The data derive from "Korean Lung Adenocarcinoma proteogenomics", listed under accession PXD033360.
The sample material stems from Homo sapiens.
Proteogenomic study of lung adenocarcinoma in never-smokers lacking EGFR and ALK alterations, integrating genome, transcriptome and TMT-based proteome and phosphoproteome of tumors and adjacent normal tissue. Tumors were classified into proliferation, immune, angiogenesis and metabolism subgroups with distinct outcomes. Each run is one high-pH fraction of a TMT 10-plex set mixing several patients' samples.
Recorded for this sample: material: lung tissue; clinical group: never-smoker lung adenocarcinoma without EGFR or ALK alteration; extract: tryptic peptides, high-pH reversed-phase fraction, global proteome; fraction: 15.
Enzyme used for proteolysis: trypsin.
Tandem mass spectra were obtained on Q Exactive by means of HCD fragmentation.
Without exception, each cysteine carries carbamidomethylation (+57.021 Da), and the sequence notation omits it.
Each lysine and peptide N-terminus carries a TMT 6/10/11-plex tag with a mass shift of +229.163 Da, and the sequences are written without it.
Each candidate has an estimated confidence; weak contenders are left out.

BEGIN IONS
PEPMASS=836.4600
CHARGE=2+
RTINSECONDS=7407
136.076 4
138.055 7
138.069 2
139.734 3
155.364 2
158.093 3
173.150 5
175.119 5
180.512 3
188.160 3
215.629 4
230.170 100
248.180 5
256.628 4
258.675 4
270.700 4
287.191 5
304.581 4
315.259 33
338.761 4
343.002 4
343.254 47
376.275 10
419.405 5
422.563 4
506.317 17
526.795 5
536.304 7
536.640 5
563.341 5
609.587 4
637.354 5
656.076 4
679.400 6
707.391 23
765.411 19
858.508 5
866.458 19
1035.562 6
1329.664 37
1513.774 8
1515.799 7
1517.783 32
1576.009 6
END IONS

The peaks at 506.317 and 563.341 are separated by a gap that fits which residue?
Difference 57.024, in line with glycine (G) (residue mass 57.021).

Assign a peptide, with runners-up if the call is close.
IYGGSVTGATCK (confidence 99%)

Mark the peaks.
376.275 y1, 536.304 y2, 637.354 y3, 765.411 y5, 866.458 y6, 1329.664 y11, 343.254 b1, 506.317 b2, 563.341 b3, 707.391 b5, 1035.562 b9, 315.259 a1, 679.400 a5, 136.076 immonium Y, 230.170 cleaved tag

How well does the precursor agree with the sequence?
The theoretical value, m/z 836.4606, yields a relative error of -0.8 ppm.

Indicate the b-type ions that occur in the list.
b1, b2, b3, b5 and b9.